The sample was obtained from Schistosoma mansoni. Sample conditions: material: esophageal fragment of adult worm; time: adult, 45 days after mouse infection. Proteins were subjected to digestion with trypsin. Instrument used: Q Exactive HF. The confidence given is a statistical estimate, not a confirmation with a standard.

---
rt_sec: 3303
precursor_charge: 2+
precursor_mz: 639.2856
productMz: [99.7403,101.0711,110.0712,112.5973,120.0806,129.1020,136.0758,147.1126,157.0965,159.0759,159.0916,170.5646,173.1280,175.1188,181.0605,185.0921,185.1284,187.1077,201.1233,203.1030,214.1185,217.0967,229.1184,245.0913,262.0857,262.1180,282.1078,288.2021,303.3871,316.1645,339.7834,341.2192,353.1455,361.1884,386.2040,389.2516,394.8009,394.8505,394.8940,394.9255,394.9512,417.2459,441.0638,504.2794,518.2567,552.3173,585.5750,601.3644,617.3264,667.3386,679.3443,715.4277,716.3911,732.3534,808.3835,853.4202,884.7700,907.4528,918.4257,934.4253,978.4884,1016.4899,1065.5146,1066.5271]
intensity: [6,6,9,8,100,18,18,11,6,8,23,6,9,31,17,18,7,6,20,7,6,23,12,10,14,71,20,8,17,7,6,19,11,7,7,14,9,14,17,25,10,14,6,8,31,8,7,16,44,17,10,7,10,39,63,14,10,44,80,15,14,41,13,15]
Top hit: NM[+15.9949]YWYDTLR
Confidence in the match: secure
Competing matches: none close
Modifications: oxidation on M2
Monoisotopic mass: 1276.5547 Da
Precursor error: +1.6 ppm
Bonds covered: 7 of 8
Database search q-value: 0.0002
Taxon: Schistosoma mansoni
Neutral mass: 1276.557 Da
Residues the ladder does not order: N1-M2
Marked peaks:
1016.4899,y7
175.1188,y1
159.0916,imm. W
136.0758,imm. Y
667.3386,y5
389.2516,y3
262.0857,b2
853.4202,y6
288.2021,y2
504.2794,y4
Probable co-eluting peptide: FNVWDVGGQEK, charge 2, m/z 639.81; its peaks: y1 147.1126, b2 262.1180, b3 361.1884, y5 518.2567, y6 617.3264, y7 732.3534, y8 918.4257